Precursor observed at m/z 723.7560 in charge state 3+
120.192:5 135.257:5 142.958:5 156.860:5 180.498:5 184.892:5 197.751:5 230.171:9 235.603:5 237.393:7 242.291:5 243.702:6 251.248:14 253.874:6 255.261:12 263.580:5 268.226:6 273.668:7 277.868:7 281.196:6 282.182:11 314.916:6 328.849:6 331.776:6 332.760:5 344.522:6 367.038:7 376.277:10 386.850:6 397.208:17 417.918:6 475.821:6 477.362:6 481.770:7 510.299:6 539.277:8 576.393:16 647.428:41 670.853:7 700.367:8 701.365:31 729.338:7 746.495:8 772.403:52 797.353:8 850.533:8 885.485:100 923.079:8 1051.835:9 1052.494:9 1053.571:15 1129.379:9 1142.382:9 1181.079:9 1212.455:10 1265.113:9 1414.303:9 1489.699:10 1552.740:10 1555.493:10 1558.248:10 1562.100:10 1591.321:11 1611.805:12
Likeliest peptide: (tmt)-DLNEALPALDAAVASLK(tmt), firm, 99%
Chemical formula: C91[13C]8H167N21[15N]2O30
Monoisotopic mass: 2168.2458 Da
Matched intensity: 44%
Bonds covered: 8 of 16
Precursor neutral mass: 2168.246 Da
Peak assignments:
b6+	885.485
b5+	772.403
y4+	647.428
b4+	701.365
internal PALD	397.208
y3+	576.393
b8+	1053.571
internal ALP	282.182
y1+	376.277
tag ion	230.171
y5+	746.495

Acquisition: organism=Mytilus galloprovincialis. Recorded for this sample: run type: fraction series; material: gills; mixed conditions: control, solvent control (acetone) and TDCPP 10 µg/L at 7 and 28 days; extract: high pH reversed-phase peptide fraction; fraction: fraction 6. Digestion: trypsin. Measured on LTQ Orbitrap Elite.